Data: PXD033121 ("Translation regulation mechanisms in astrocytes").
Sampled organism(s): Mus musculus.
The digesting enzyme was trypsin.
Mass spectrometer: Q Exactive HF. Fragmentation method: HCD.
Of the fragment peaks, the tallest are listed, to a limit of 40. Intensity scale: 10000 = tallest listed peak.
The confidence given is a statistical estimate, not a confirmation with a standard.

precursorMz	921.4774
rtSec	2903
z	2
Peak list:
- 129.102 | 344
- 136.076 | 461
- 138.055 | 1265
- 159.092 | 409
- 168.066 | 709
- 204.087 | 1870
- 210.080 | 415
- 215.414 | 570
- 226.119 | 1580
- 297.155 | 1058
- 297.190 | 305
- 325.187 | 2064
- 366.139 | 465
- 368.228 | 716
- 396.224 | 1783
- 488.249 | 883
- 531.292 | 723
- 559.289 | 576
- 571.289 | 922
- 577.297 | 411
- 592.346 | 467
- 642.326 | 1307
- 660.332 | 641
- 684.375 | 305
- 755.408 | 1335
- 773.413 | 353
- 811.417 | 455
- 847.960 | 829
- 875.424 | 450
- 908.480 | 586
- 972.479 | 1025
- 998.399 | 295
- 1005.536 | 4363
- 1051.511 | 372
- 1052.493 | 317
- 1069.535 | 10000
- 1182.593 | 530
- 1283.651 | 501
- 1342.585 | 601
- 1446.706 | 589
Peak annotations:
129.102	y1-H2O
136.076	imm(Y)
226.119	int PQ
297.155	b3
325.187	int PQV
368.228	a4
396.224	b4
488.249	int PQVY
531.292	a5
559.289	b5
577.297	int PPPK(fo)E
642.326	y11^2
660.332	b6
755.408	b7-H2O
773.413	b7
875.424	y7
908.480	y8-CH4SO
972.479	y8
1005.536	y9-CH4SO
1051.511	y9-H2O
1052.493	y9-NH3
1069.535	y9
1283.651	y11
1446.706	y12
Peptide call: APQVYTIPPPK(fo)EQM(ox)AK
Confidence: 35%